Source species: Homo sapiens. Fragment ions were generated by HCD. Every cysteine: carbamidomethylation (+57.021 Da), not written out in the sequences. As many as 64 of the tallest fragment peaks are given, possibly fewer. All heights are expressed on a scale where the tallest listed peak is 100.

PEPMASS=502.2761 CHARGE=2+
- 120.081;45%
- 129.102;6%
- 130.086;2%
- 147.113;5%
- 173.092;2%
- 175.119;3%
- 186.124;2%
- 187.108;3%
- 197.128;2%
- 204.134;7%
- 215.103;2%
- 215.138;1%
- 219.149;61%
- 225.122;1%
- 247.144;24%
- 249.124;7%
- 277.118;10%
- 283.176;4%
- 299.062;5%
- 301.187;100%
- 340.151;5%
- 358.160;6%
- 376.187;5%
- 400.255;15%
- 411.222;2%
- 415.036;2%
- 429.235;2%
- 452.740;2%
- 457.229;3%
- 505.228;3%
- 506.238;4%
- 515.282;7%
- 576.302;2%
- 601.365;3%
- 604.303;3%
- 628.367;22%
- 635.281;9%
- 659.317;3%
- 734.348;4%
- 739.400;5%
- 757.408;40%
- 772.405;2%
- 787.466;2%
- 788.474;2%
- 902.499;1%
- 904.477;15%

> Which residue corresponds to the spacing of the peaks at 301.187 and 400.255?
A gap of 99.068 fits valine (V), residue mass 99.068.

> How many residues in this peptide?
It contains 9 residues.

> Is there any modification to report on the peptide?
No modification to report.

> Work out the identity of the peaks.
{"147.11": "y1 +K", "204.13": "y2 +G", "301.19": "y3 +P", "400.26": "y4 +V", "515.28": "y5 +D", "628.37": "y6 +L", "757.41": "y7 +E", "904.48": "y8 +F", "452.74": "y8++", "247.14": "b2 +VF", "376.19": "b3 +E", "604.30": "b5 +LD", "129.10": "y1-H2O", "130.09": "y1-NH3", "186.12": "y2-H2O", "187.11": "y2-NH3", "283.18": "y3-H2O", "739.40": "y7-H2O", "219.15": "a2", "576.30": "a5", "197.13": "internal-VP", "215.10": "internal-DV", "249.12": "internal-FE-CO", "277.12": "internal-FE", "340.15": "internal-ELD-H2O", "358.16": "internal-ELD", "457.23": "internal-ELDV", "505.23": "internal-FELD", "120.08": "F immonium"}

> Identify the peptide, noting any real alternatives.
1. VFELDVPGK | 0.99

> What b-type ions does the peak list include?
b2, b3 and b5.

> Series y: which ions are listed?
y1, y2, y3, y4, y5, y6, y7 and y8.